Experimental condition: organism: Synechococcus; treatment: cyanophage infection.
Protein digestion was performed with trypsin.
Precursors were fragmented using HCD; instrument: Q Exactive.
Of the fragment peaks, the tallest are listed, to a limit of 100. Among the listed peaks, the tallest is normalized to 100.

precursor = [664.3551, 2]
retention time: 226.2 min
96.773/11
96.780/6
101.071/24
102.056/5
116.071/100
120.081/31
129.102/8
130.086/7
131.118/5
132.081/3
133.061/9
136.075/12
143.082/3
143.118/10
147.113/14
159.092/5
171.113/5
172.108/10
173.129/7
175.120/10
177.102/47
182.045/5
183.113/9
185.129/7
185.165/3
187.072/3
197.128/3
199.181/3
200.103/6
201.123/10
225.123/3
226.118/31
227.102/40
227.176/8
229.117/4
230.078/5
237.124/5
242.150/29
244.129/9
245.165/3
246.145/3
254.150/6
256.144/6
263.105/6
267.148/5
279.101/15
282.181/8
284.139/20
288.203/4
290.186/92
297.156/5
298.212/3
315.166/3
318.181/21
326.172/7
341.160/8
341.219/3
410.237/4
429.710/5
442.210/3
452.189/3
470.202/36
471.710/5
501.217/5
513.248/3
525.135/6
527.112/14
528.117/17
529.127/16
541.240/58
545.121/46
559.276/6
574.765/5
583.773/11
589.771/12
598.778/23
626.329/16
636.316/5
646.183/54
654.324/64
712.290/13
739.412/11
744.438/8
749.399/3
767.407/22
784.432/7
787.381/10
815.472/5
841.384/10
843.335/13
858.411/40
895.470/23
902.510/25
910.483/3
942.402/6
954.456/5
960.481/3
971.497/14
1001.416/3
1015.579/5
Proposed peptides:
* [Carbamidomethyl]-FLPWGEALLQP, 70%
* something else, 30%
Measured neutral mass: 1326.696 Da
Assignments: 116.071 y1; 290.186 a2; 654.324 internal PWGEAL; 541.240 internal PWGEA; 177.102 a1; 227.102 y2-NH3; 858.411 b7; 470.202 internal PWGE; 226.118 y2-H2O; 120.081 immonium F; 101.071 immonium Q; 895.470 y8-H2O; 318.181 b2; 971.497 b8; 787.381 b6; 244.129 y2; 341.160 internal PWG; 159.092 immonium W; 102.056 immonium E; 298.212 internal ALL